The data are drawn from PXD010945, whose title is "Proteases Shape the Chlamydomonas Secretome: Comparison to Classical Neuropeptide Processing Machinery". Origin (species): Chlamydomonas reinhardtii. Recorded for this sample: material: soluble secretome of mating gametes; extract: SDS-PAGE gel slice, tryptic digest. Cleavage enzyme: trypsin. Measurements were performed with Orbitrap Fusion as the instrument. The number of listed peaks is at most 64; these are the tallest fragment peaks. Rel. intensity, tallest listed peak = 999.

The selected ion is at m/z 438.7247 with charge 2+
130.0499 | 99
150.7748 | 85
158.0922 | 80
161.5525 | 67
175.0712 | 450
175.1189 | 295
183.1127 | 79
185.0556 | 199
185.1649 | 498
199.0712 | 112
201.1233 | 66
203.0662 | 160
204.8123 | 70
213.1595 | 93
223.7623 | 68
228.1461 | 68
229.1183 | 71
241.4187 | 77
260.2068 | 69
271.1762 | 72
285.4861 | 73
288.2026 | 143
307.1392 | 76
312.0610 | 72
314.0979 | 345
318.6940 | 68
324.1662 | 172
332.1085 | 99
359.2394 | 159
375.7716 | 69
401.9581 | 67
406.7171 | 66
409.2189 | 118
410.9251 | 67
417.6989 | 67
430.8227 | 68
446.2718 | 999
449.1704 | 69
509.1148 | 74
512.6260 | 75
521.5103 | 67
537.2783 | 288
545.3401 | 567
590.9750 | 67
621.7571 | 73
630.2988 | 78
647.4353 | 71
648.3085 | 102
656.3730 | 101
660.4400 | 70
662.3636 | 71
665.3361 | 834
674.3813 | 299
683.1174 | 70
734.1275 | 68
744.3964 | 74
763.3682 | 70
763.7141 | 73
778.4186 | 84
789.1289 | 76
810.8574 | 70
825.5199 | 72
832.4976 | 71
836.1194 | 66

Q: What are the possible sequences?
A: DSEVSALR, 99%

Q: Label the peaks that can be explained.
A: 158.09 -> y1-NH3, 175.07 -> a2, 175.12 -> y1, 185.06 -> b2-H2O, 201.12 -> int(EV-CO), 203.07 -> b2, 229.12 -> int(EV), 271.18 -> y2-NH3, 288.20 -> y2, 314.10 -> b3-H2O, 332.11 -> b3, 359.24 -> y3, 446.27 -> y4, 545.34 -> y5, 656.37 -> y6-H2O, 674.38 -> y6

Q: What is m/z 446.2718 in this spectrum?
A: That peak, m/z 446.2718, is y4: the last 4 residues (SALR), charge 1+.